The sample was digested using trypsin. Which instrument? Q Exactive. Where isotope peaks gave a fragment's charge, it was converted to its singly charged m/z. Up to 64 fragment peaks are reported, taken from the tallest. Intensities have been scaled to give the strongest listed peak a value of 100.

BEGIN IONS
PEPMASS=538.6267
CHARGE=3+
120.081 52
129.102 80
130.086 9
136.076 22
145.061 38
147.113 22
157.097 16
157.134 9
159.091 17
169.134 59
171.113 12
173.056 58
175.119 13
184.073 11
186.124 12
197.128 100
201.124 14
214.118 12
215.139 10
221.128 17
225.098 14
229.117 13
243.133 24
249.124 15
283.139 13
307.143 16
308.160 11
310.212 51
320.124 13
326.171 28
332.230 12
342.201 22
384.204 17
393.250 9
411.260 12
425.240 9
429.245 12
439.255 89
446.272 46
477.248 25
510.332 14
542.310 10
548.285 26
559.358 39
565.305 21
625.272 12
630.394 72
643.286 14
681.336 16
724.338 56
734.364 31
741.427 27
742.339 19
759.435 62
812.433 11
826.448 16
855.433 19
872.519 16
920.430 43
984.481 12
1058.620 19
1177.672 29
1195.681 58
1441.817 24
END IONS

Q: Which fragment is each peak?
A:
m/z 129.10: y_1-H2O+
m/z 630.39: y_6+
m/z 759.44: y_7+
m/z 173.06: b_1+
m/z 1195.68: y_11+
m/z 724.34: b_6-H2O+
m/z 120.08: imm F
m/z 446.27: y_4+
m/z 559.36: y_5+
m/z 145.06: a_1+
m/z 1177.67: y_11-H2O+
m/z 741.43: y_7-H2O+
m/z 243.13: int IE
m/z 1441.82: y_13+
m/z 342.20: int VIE
m/z 147.11: y_1+
m/z 1058.62: y_10+
m/z 855.43: b_7+
m/z 384.20: int FVH
m/z 872.52: y_8+
m/z 643.29: b_5+
m/z 225.10: int HS
m/z 320.12: b_2+
m/z 332.23: y_3+
m/z 984.48: b_8+
m/z 429.25: y_4-NH3+
m/z 625.27: b_5-H2O+
m/z 186.12: int GK
m/z 215.14: int IE-CO
m/z 130.09: y_1-NH3+

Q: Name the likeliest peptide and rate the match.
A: (+43.01)-EFVHSVIEALNGKK
Confidence in the match: 90%
Alternative assignments: -

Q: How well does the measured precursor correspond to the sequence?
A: +0.6 ppm, based on a calculated m/z of 538.6264.

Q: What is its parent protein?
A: Malate dehydrogenase (NEMVEDRAFT_v1g248519, A7T1J0), residues 262 to 275 (not unique: other genes encoding it, 1).

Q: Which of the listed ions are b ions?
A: b1, b2, b5, b7 and b8.

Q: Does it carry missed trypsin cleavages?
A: 1; cleavage was missed after K13.